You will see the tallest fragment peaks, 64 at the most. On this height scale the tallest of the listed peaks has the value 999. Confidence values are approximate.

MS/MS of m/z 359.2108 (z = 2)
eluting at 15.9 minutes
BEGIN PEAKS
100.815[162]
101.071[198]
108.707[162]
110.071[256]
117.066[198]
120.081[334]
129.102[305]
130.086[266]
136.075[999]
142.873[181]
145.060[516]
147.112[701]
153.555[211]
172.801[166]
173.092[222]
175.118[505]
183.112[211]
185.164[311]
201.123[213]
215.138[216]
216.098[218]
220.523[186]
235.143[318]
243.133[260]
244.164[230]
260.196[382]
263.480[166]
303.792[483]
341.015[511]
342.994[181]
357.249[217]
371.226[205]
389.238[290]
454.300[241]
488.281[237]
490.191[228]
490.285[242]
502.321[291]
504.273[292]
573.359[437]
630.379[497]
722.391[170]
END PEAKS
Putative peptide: SGAIIEK
How sure: 75%
Alternatives: SGAIEIK (20%)
Two adjacent residues could be the other way round.
Neutral mass: 716.407 Da
Assigned peaks (top candidate):
BEGIN PEAKS
100.815[162] ?
101.071[198] ?
108.707[162] ?
110.071[256] ?
117.066[198] a2
120.081[334] ?
129.102[305] y1-H2O
130.086[266] y1-NH3
136.075[999] ?
142.873[181] ?
145.060[516] b2
147.112[701] y1
153.555[211] ?
172.801[166] ?
173.092[222] ?
175.118[505] ?
183.112[211] ?
185.164[311] ?
201.123[213] ?
215.138[216] ?
216.098[218] b3
220.523[186] ?
235.143[318] ?
243.133[260] ?
244.164[230] ?
260.196[382] ?
263.480[166] ?
303.792[483] ?
341.015[511] ?
342.994[181] ?
357.249[217] ?
371.226[205] y3-H2O
389.238[290] y3
454.300[241] ?
488.281[237] ?
490.191[228] ?
490.285[242] ?
502.321[291] y4
504.273[292] ?
573.359[437] y5
630.379[497] y6
722.391[170] ?
END PEAKS

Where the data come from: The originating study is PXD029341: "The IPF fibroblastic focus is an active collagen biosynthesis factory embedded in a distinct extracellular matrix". Sample origin: Homo sapiens. Recorded for this sample: material: lung tissue, laser capture microdissected; clinical group: idiopathic pulmonary fibrosis. Enzyme used for proteolysis: trypsin. Measured on Q Exactive HF (HCD).